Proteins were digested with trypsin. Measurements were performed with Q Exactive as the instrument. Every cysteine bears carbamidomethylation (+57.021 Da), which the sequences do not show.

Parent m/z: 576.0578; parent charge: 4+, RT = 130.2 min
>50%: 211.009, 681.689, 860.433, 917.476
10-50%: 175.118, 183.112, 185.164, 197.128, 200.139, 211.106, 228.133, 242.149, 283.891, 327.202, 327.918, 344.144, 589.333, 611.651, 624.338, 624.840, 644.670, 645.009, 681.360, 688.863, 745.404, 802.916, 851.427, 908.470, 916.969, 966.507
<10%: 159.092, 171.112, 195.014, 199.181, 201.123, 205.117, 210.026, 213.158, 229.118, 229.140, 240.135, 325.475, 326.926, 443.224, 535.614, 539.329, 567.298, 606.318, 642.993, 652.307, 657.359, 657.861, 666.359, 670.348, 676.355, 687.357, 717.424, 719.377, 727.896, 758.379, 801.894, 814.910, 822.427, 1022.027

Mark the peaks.
205.117,y2 +SV
589.333,y5 +KQQ
717.424,y6 +K
624.338,y10++
688.863,y11++ +E
745.404,y12++ +I
802.916,y13++ +D
535.614,y13+++
860.433,y14++ +D
916.969,y15++ +L
611.651,y15+++
966.507,y16++ +V
644.670,y16+++
687.357,y17+++ +Q
242.149,b3 +AAV
443.224,y4-H2O
851.427,y14-H2O++
1022.027,y17-NH3++
908.470,b9-NH3
719.377,b13-H2O++
327.202,internal VQV
344.144,internal LDD
624.840,y10++ M+1
645.009,y16+++ M+1
917.476,y15++ M+1

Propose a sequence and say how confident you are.
AAVQVLDDIEKCLEKKQQSV [99%]